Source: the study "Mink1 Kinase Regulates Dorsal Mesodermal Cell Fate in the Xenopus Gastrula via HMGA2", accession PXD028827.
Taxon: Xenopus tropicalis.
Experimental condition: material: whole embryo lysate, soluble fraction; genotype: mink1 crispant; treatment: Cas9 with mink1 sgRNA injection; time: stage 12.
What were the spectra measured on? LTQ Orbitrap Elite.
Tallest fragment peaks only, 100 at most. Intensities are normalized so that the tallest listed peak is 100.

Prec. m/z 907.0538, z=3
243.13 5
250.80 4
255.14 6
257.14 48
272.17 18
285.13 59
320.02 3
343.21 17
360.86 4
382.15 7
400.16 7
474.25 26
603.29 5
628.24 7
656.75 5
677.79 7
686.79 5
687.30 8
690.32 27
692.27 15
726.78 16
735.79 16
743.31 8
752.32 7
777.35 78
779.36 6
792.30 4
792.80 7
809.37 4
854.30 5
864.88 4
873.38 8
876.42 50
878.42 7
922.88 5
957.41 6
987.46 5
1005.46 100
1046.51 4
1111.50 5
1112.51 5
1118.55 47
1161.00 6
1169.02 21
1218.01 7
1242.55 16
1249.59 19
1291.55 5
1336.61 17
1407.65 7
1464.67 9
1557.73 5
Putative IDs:
#1 HFDS[Phospho]TGRSSAEGASMIEVSSEMAPR: 30%
#2 HFDSTGRSS[Phospho]AEGASMIEVSSEMAPR: 30%
#3 HFDSTGRS[Phospho]SAEGASMIEVSSEMAPR: 25%
#4 HFDST[Phospho]GRSSAEGASMIEVSSEMAPR: 15%
The site of the modification is ambiguous.
Peak annotations under the best match: y2 (272.17), y3 (343.21), y4 (474.25), y5 (603.29), y6 (690.32), y7 (777.35), y8 (876.42), y9 (1005.46), y10 (1118.55), y11 (1249.59), y12 (1336.61), y13 (1407.65), y14 (1464.67), y23^2+ (1218.01), y24^2+ (1291.55), b2 (285.13), b3 (400.16), b11^2+ (628.24), b12^2+ (656.75), b13^2+ (692.27), b14^2+ (735.79), y2-NH3 (255.14), y9-H2O (987.46), y22-H3PO4^2+ (1111.50), y23-H3PO4^2+ (1169.02), y24-H3PO4^2+ (1242.55), b3-H2O (382.15), b9-H3PO4 (957.41), b14-H3PO4^2+ (686.79), b14-H2O^2+ (726.78), b15-H3PO4^2+ (752.32), b15-H2O^2+ (792.30), b15-NH3^2+ (792.80), b17-H3PO4^2+ (873.38), a2 (257.14), int IE (243.13), b14-H3PO4^2+ 13C (687.30)